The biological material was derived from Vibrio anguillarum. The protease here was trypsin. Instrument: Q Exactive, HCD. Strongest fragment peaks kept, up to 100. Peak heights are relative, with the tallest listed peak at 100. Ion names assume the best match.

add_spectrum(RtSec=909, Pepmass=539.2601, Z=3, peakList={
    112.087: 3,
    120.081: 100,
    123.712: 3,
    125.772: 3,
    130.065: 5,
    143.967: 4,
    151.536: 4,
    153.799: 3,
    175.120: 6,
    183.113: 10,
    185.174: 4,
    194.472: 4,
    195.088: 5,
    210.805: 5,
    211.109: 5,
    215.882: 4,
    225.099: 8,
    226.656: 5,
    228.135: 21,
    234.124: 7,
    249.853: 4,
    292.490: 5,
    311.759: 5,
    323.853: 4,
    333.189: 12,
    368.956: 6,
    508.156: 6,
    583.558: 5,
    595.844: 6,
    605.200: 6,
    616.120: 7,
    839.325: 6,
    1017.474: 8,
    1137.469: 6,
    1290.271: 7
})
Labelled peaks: 175.120 y_1, 333.189 y_3, 228.135 b_2, 1017.474 b_9, 211.109 b_2-NH3, 195.088 int HG, 225.099 int SH, 112.087 immonium R-NH3, 120.081 immonium F
Hits:
1) LNFSHGDFVEHGTR | 90%
PTMs: none
Elemental formula: C71H102N22O22
Calculated monoisotopic mass: 1614.7539 Da
Mass error: +2.8 ppm
Share of listed intensity explained: 56%
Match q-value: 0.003
Protein match: Pyruvate kinase (pykF, A0A289G957)
Precursor neutral mass: 1614.758 Da
Stretches of unproven order: L1-N2, F3-V9, E10-H11, G12-T13